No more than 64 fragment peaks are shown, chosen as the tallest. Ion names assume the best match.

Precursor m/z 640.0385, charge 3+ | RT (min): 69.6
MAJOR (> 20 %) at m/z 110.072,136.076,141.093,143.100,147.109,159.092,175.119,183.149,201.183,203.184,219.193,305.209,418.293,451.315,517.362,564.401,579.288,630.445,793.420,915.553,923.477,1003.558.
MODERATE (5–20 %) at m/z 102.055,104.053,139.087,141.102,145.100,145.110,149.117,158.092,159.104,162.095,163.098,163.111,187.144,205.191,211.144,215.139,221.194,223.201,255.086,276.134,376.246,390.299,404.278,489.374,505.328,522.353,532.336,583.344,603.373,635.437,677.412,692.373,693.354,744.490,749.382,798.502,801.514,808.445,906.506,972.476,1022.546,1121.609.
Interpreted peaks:
175.119 → y1
579.288 → y4
692.373 → y5
793.420 → y6
906.506 → y7
1003.558 → y8
418.293 → b1
517.362 → b2
630.445 → b3
744.490 → b4
801.514 → b5
915.553 → b6
158.092 → y1-NH3
390.299 → a1
489.374 → a2
102.055 → imm(E)
Rank 1: [iTRAQ8plex]-LVINGNPITIFQER (prob. 0.99)
Mods: an iTRAQ 8-plex tag on the N-terminus | Elemental formula: C80[13C]7H144N23[15N]O24 | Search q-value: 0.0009 | From protein: Glyceraldehyde-3-phosphate dehydrogenase (GAPDH, P04406) | Organism: Homo sapiens | Precursor neutral mass: 1917.094 Da | Residues the ladder does not order: F11-E13
Probable co-eluting peptide: [iTRAQ8plex]-TVTAMDVVYALK[iTRAQ8plex]/3 at m/z 640.37, with y1 451.315, b2 505.328, y2 564.401, y3 635.437, b4 677.412, y4 798.502, b6 923.477, b7 1022.546

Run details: Sampled organism(s): Homo sapiens. Conditions of this sample: material: uterosacral ligament connective tissue. The digest was prepared with trypsin. Spectra from Q Exactive.